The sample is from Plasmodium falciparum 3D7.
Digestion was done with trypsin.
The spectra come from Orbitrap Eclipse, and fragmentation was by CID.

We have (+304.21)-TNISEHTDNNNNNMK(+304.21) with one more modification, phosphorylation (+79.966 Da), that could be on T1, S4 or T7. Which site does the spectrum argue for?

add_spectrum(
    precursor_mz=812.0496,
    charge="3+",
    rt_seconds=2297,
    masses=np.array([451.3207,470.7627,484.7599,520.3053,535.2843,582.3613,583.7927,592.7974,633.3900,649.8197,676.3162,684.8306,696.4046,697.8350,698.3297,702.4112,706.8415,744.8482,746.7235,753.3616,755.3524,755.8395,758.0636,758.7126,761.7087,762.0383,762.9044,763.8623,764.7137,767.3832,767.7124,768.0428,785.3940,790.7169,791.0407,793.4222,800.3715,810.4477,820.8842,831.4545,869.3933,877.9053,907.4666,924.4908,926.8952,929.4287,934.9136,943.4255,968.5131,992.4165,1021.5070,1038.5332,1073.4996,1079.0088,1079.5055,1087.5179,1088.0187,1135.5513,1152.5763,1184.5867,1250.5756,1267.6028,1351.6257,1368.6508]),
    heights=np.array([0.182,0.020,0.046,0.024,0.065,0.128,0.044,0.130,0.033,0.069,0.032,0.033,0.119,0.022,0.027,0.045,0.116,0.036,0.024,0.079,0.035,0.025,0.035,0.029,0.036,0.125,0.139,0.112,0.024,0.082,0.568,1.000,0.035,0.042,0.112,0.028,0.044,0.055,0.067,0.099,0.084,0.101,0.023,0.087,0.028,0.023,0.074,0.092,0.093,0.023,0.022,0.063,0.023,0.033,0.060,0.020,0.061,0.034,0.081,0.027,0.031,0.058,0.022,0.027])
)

The site is S4, and the peptide is written (+304.21)-TNIS(+79.97)EHTDNNNNNMK(+304.21). b2 at 520.3053 and b3 at 633.3900 will fit S4 but will not fit T1. When tested against y9^2+ at 684.8306, y10^2+ at 753.3616 and y9 at 1368.6508, the placement at S4 holds and the placement at T7 does not.

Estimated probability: 99%
Ion assignments: {"y1": 451.3207, "b8-H3PO4^2+": 592.7974, "y2": 582.3613, "y3": 696.4046, "b10-H3PO4^2+": 706.8415, "b11-H3PO4^2+": 763.8623, "b13-H3PO4^2+": 877.9053, "b5-H3PO4": 831.4545, "b6-H3PO4": 968.5131, "b14-H3PO4^2+": 943.4255, "y5": 924.4908, "y7": 1152.5763, "y10^2+": 753.3616, "b9-H3PO4^2+": 649.8197, "b12-H3PO4^2+": 820.8842, "b7-H3PO4^2+": 535.2843, "y6": 1038.5332, "y8": 1267.6028, "y4": 810.4477, "b6-H3PO4^2+": 484.7599, "b4-H3PO4": 702.4112, "y10-NH3^2+": 744.8482, "y7-NH3": 1135.5513, "b3": 633.3900, "y9^2+": 684.8306, "y9-NH3^2+": 676.3162, "y8-NH3": 1250.5756, "y4-NH3": 793.4222, "b13^2+": 926.8952, "y9": 1368.6508, "b8-H3PO4": 1184.5867, "b2": 520.3053, "b14^2+": 992.4165, "b5": 929.4287, "y5-NH3": 907.4666, "y9-NH3": 1351.6257, "y6-NH3": 1021.5070}